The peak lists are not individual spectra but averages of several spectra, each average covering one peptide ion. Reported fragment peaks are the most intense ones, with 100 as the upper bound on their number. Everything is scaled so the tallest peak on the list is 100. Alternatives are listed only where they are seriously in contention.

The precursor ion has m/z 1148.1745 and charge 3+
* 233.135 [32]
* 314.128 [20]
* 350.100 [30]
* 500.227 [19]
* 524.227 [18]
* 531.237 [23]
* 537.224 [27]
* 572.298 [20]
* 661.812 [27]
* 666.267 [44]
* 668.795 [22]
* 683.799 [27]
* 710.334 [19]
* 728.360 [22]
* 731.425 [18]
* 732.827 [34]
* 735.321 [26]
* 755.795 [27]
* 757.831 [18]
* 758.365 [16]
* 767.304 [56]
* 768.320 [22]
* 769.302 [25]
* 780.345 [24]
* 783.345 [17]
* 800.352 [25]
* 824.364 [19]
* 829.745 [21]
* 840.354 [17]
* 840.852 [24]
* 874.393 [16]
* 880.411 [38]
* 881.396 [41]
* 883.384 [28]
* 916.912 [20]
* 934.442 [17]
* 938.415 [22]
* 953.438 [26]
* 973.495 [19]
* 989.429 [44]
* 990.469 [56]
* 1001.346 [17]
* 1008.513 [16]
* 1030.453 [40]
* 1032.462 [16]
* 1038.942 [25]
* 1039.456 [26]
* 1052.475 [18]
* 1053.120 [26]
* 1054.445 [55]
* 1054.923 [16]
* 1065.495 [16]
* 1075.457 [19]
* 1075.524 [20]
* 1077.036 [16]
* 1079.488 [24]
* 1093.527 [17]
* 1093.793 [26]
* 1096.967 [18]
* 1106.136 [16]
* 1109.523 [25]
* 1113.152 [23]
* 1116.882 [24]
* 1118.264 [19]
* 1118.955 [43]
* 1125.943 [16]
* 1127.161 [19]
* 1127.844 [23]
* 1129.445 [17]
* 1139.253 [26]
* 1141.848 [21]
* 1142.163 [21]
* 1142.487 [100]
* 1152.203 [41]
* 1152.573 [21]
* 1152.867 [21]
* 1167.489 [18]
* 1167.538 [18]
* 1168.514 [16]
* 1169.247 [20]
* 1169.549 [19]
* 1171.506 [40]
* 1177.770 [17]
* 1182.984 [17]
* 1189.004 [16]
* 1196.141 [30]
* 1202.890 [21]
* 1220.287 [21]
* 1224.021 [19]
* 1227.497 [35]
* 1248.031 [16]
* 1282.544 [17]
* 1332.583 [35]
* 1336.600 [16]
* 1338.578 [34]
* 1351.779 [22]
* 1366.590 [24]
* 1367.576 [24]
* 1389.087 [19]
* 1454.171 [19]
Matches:
  LHDVADEPIC[Carbamidomethyl]TDPFSFDFEQQALTEDQM[Oxidation]K [90%]
Bonds covered: 12 of 28; Residues the ladder does not order: L1-V4, D6-E7, P8-I9, C10-D12, P13-F14, S15-F18, E19-Q20, Q21-A22, D26-K29
Peak identities: 233.135 (b4(2+)); 314.128 (int(TDP)); 531.237 (y9-H2O(2+)); 537.224 (y4); 666.267 (y5); 668.795 (y11(2+)); 683.799 (b12(2+)); 767.304 (y6); 768.320 (y6 isotope); 780.345 (b7); 840.354 (b15-H2O(2+)); 840.852 (b15-H2O(2+) isotope); 880.411 (y7); 916.912 (y15(2+)); 934.442 (y8-NH3); 990.469 (b9); 1030.453 (y17-NH3(2+)); 1038.942 (y17(2+)); 1039.456 (y17(2+) isotope); 1079.488 (y9); 1142.163 (p-H2O(3+)); 1142.487 (p-NH3(3+)); 1336.600 (y11); 1338.578 (b23(2+)); 1366.590 (b12); 1367.576 (b12 isotope); 1389.087 (b24(2+)); 1454.171 (y24(2+))

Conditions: This sample is of Zea mays origin. The fragments were produced by CID.